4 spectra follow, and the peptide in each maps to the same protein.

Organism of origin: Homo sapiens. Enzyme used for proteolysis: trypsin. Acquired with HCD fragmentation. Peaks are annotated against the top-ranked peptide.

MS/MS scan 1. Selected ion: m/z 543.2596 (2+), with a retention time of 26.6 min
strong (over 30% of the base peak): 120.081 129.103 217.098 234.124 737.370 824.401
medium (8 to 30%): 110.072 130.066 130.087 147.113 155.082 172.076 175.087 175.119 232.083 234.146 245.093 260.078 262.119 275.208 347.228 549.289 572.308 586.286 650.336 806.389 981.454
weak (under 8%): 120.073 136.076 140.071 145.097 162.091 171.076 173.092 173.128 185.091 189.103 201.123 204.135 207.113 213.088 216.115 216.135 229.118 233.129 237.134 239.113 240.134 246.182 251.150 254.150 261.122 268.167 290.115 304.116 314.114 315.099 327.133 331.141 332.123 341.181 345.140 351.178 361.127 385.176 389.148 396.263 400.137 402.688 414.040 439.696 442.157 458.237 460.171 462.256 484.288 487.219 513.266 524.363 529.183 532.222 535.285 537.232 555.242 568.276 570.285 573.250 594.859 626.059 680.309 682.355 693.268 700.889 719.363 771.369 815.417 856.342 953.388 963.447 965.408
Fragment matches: 147.11 -> y1, 234.15 -> y2, 347.23 -> y3, 462.26 -> y4, 549.29 -> y5, 650.34 -> y6, 737.37 -> y7, 824.40 -> y8, 262.12 -> b2, 537.23 -> b5, 129.10 -> y1-H2O, 130.09 -> y1-NH3, 216.14 -> y2-H2O, 719.36 -> y7-H2O, 806.39 -> y8-H2O, 245.09 -> b2-NH3, 331.14 -> b3-H2O, 332.12 -> b3-NH3, 234.12 -> a2, 173.13 -> int(LS-CO), 201.12 -> int(LS), 229.12 -> int(DL), 304.12 -> int(TSD), 120.08 -> imm F
Putative IDs:
* NFSSTSDLSK	0.99

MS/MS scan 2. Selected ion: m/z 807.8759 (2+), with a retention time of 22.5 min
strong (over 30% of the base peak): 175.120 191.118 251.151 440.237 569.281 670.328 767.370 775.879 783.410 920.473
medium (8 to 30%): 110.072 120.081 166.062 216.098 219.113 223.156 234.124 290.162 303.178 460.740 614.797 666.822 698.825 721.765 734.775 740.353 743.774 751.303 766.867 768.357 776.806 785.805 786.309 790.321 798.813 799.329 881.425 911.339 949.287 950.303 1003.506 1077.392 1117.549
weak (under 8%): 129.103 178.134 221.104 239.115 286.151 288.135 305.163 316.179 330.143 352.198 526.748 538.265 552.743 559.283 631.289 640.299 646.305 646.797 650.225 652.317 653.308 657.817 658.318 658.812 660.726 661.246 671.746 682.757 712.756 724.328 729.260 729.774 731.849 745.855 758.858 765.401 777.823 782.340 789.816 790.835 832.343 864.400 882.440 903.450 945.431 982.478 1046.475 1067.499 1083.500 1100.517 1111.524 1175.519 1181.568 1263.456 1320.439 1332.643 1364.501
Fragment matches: 175.12 -> y1, 303.18 -> y2, 440.24 -> y3, 569.28 -> y4, 670.33 -> y5, 783.41 -> y6, 920.47 -> y7, 460.74 -> y7 2+, 1067.50 -> y8, 698.83 -> y11 2+, 219.11 -> b2, 832.34 -> b7, 945.43 -> b8, 1046.48 -> b9, 1175.52 -> b10, 286.15 -> y2-NH3, 652.32 -> y5-H2O, 653.31 -> y5-NH3, 765.40 -> y6-H2O, 903.45 -> y7-NH3, 1003.51 -> y8-CH4SO, 1117.55 -> y9-CH4SO, 646.31 -> y10-H2O 2+, 646.80 -> y10-NH3 2+, 1332.64 -> y11-CH4SO, 666.82 -> y11-CH4SO 2+, 288.14 -> b3-H2O, 631.29 -> b6-CH4SO, 881.43 -> b8-CH4SO, 982.48 -> b9-CH4SO, 1111.52 -> b10-CH4SO, 191.12 -> a2, 775.88 -> precursor-CH4SO 2+, 216.10 -> int(SQ), 223.16 -> int(HL-CO), 251.15 -> int(HL), 330.14 -> int(SQN), 352.20 -> int(HLT), 110.07 -> imm H, 120.08 -> imm F
Putative IDs:
* AFSQNM(+15.99)HLTEHQR	0.99

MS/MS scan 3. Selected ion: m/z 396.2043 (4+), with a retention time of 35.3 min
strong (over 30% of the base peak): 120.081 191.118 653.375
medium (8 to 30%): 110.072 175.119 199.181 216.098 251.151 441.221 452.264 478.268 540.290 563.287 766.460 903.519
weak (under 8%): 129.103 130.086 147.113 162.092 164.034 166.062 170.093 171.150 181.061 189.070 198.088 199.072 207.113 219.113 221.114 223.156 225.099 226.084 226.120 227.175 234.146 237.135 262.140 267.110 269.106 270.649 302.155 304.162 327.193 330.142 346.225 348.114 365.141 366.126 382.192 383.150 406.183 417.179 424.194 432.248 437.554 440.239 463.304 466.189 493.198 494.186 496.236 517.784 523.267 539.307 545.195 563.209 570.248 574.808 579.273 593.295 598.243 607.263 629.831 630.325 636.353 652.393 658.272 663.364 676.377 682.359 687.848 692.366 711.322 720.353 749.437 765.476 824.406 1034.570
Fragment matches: 175.12 -> y1, 304.16 -> y2, 441.22 -> y3, 221.11 -> y3 2+, 540.29 -> y4, 270.65 -> y4 2+, 653.38 -> y5, 327.19 -> y5 2+, 766.46 -> y6, 903.52 -> y7, 452.26 -> y7 2+, 1034.57 -> y8, 517.78 -> y8 2+, 574.81 -> y9 2+, 682.36 -> y11 2+, 219.11 -> b2, 424.19 -> y3-NH3, 523.27 -> y4-NH3, 636.35 -> y5-NH3, 749.44 -> y6-NH3, 630.33 -> y10-NH3 2+, 417.18 -> b4-NH3, 191.12 -> a2, 198.09 -> int(SQ-H2O), 199.18 -> int(LI-CO), 216.10 -> int(SQ), 223.16 -> int(HL-CO), 227.18 -> int(LI), 237.14 -> int(VH), 251.15 -> int(HL), 267.11 -> int(HQ(+0.98)), 269.11 -> int(MH), 330.14 -> int(SQN), 382.19 -> int(MHL), 383.15 -> int(NMH), 463.30 -> int(HLIV), 496.24 -> int(NMHL), 110.07 -> imm H, 120.08 -> imm F
Putative IDs:
* AFSQNMHLIVHQ(+0.98)R	0.99

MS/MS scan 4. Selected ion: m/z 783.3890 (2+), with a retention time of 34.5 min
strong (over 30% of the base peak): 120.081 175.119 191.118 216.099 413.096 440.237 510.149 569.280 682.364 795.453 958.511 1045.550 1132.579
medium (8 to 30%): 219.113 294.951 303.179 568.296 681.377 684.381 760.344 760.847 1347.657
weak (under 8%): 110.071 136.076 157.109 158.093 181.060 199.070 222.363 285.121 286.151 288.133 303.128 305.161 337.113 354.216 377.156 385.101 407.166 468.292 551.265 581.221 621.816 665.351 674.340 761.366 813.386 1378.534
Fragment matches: 175.12 -> y1, 303.18 -> y2, 440.24 -> y3, 569.28 -> y4, 682.36 -> y5, 795.45 -> y6, 958.51 -> y7, 1045.55 -> y8, 1132.58 -> y9, 1347.66 -> y11, 674.34 -> y11 2+, 219.11 -> b2, 157.11 -> y1-H2O, 158.09 -> y1-NH3, 286.15 -> y2-NH3, 621.82 -> y10-H2O 2+, 288.13 -> b3-H2O, 191.12 -> a2, 216.10 -> int(SQ), 285.12 -> int(SQS-H2O), 303.13 -> int(SQS), 110.07 -> imm H, 120.08 -> imm F, 136.08 -> imm Y
Putative IDs:
* AFSQSSYLIQ(+0.98)HQR	0.99

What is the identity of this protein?
Endothelial zinc finger protein induced by tumor necrosis factor alpha (ZNF71, Q9NQZ8).

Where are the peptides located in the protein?
NFSSTSDLSK (110-119), AFSQNMHLIVHQR (250-262), AFSQNMHLTEHQR (278-290), AFSQSSYLIQHQR (334-346).

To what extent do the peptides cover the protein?
10% of the sequence (49 out of 489 residues).